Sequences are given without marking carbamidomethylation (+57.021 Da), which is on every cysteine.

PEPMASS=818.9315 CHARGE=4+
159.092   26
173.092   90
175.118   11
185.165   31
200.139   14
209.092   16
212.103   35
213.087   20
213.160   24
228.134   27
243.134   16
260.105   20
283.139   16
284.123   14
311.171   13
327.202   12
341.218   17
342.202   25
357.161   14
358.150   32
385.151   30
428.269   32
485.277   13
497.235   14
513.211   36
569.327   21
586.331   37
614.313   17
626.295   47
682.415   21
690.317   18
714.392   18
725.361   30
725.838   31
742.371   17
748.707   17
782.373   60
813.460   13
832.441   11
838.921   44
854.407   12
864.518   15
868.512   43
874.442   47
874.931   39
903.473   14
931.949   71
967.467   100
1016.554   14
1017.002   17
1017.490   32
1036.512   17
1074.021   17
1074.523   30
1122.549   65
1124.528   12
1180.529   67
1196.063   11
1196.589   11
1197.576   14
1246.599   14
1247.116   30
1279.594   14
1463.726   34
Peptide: VLEINLVTFPNVADAILANGMFSHYDRPR
Chance of being right: 99%
PTMs: none; Elemental formula: C148H230N40O42S; Theoretical neutral mass: 3271.6812 Da; Observed mass: 3271.697 Da; Residues the ladder does not order: V1-L2, I4-N5, N19-D26, R27-P28
Peak annotations:
159.092   26 = ?
173.092   90 = ?
175.118   11 = y1
185.165   31 = a2
200.139   14 = ?
209.092   16 = ?
212.103   35 = ?
213.087   20 = ?
213.160   24 = b2
228.134   27 = ?
243.134   16 = ?
260.105   20 = ?
283.139   16 = ?
284.123   14 = ?
311.171   13 = PNV internal
327.202   12 = NLV internal
341.218   17 = INL internal
342.202   25 = b3
357.161   14 = ?
358.150   32 = ?
385.151   30 = ?
428.269   32 = y3
485.277   13 = ?
497.235   14 = PNVAD internal
513.211   36 = ?
569.327   21 = b5
586.331   37 = ?
614.313   17 = ?
626.295   47 = ?
682.415   21 = b6
690.317   18 = y11(2+)
714.392   18 = ?
725.361   30 = ?
725.838   31 = y12(2+)
742.371   17 = ?
748.707   17 = y20(3+)
782.373   60 = y13(2+)
813.460   13 = ?
832.441   11 = ?
838.921   44 = y14(2+)
854.407   12 = ?
864.518   15 = b8-H2O
868.512   43 = ?
874.442   47 = y15(2+)
874.931   39 = ?
903.473   14 = ?
931.949   71 = y16(2+)
967.467   100 = y17(2+)
1016.554   14 = ?
1017.002   17 = y18(2+)
1017.490   32 = ?
1036.512   17 = ?
1074.021   17 = y19(2+)
1074.523   30 = y19(2+) iso1
1122.549   65 = y20(2+)
1124.528   12 = ?
1180.529   67 = ?
1196.063   11 = y21(2+)
1196.589   11 = ?
1197.576   14 = ?
1246.599   14 = y22(2+)
1247.116   30 = ?
1279.594   14 = ?
1463.726   34 = ?

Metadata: organism=Nicotiana benthamiana. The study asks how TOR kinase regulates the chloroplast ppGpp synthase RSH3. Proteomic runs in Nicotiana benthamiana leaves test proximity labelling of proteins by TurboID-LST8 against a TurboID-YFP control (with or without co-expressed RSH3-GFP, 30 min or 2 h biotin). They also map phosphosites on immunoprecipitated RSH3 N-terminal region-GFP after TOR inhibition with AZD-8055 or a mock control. Recorded for this sample: material: leaf; treatment: AZD-8055 (TOR inhibitor); dose: 10 µM. Digest: trypsin. Spectra from Q Exactive, fragmentation method HCD.